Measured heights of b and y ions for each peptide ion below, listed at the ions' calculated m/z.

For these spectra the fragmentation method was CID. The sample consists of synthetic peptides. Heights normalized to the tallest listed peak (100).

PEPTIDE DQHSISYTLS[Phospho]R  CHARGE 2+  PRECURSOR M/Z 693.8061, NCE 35
244.093 25 b2
334.654 3 b6++
342.117 1 y2
360.160 1 y5++
381.152 24 b3
403.676 2 y6++
416.185 2 b7++
455.201 2 y3
460.218 2 y7++
466.709 2 b8++
468.184 20 b4
523.251 87 b9++
556.249 9 y4
572.263 79 y9++
581.268 23 b5
606.750 6 b10++
636.293 100 y10++
668.300 15 b6
719.312 8 y5
806.344 54 y6
831.363 6 b7
919.428 20 y7
932.411 1 b8
1006.461 36 y8
1045.495 7 b9
1143.519 6 y9
1212.493 3 b10

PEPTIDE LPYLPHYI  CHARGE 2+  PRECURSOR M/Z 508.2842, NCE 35
211.144 4 b2
295.165 6 y2
361.205 5 b6++
374.207 6 b3
403.216 3 y6++
432.224 2 y3
442.737 14 b7++
451.742 100 y7++
487.292 5 b4
529.277 16 y4
642.361 7 y5
721.403 11 b6
805.424 18 y6
902.477 5 y7

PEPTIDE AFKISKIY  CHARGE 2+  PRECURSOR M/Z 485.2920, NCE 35
182.081 34 y1
219.113 15 b2
295.165 29 y2
312.192 2 y5++
338.213 3 b6++
347.208 18 b3
376.239 100 y6++
394.755 77 b7++
423.260 12 y3
449.773 40 y7++
460.292 47 b4
510.292 52 y4
547.324 12 b5
623.376 91 y5
675.419 44 b6
751.471 50 y6
788.503 70 b7

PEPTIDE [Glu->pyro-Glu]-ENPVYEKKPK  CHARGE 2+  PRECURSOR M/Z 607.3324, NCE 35
226.082 32 b2
244.166 39 y2
323.135 35 b3
372.261 31 y3
396.734 2 y6++
421.706 8 b7++
422.203 100 b4
485.753 42 b8++
494.795 66 y8++
500.355 48 y4
534.280 6 b9++
585.267 45 b5
629.398 47 y5
714.309 14 b6
792.461 97 y6
842.404 2 b7
891.530 8 y7
970.499 85 b8
988.583 4 y8
1067.552 5 b9

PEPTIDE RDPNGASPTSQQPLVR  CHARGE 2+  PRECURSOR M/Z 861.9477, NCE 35
272.135 28 b2
369.188 2 b3
387.271 1 y3
464.764 2 y8++
483.231 6 b4
484.324 8 y4
513.291 2 y9++
540.253 3 b5
611.290 9 b6
612.383 8 y5
620.836 3 y12++
668.816 12 b13++
698.322 12 b7
725.358 2 b14++
726.384 2 y14++
740.441 6 y6
774.892 2 b15++
795.374 2 b8
827.473 11 y7
896.422 3 b9
928.521 1 y8
983.454 4 b10
1025.574 14 y9
1111.513 7 b11
1112.606 14 y10
1183.643 4 y11
1239.571 20 b12
1240.664 13 y12
1354.707 1 y13
1449.708 2 b14
1451.760 100 y14
1548.776 15 b15
1566.787 4 y15

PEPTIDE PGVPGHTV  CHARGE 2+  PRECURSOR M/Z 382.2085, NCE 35
155.081 35 b2
219.134 10 y2
254.150 60 b3
255.637 3 y5++
273.145 7 b6++
305.171 40 y6++
323.669 54 b7++
333.682 6 y7++
351.203 6 b4
356.193 5 y3
408.224 2 b5
413.214 3 y4
510.267 100 y5
545.283 14 b6
609.336 6 y6
666.357 7 y7